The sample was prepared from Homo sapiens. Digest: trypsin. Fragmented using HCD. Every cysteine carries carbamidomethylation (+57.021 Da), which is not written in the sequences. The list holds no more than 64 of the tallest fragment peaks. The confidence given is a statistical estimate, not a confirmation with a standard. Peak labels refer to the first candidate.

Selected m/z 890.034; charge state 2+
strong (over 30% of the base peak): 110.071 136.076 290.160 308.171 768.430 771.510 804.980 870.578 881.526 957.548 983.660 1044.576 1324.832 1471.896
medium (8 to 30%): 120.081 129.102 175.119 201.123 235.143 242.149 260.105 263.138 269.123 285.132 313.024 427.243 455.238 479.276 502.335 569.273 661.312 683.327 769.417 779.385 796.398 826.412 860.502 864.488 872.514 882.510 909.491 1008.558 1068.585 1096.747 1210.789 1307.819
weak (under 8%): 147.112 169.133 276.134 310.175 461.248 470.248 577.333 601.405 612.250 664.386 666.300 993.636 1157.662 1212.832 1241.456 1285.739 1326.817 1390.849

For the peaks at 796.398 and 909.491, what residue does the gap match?
It works out to 113.093, which fits leucine or isoleucine (L/I) (residue mass 113.084).

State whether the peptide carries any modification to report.
Nope.

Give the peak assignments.
175.119 = y1 +R | 502.335 = y4 +LLT | 601.405 = y5 +V | 771.510 = y7 +GL | 870.578 = y8 +V | 983.660 = y9 +I | 1096.747 = y10 +L | 1210.789 = y11 +N | 1324.832 = y12 +N | 1471.896 = y13 +F | 804.980 = y14 2+ +H | 308.171 = b3 +GLH | 455.238 = b4 +F | 683.327 = b6 +NN | 796.398 = b7 +L | 909.491 = b8 +I | 1008.558 = b9 +V | 1307.819 = y12-NH3 | 290.160 = b3-H2O | 666.300 = b6-NH3 | 779.385 = b7-NH3 | 427.243 = a4 | 881.526 = prec-NH3 2+ | 285.132 = int(HF) | 110.071 = imm. H | 120.081 = imm. F

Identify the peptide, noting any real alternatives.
{"GLHFNNLIVGLVLLTR": "99%"}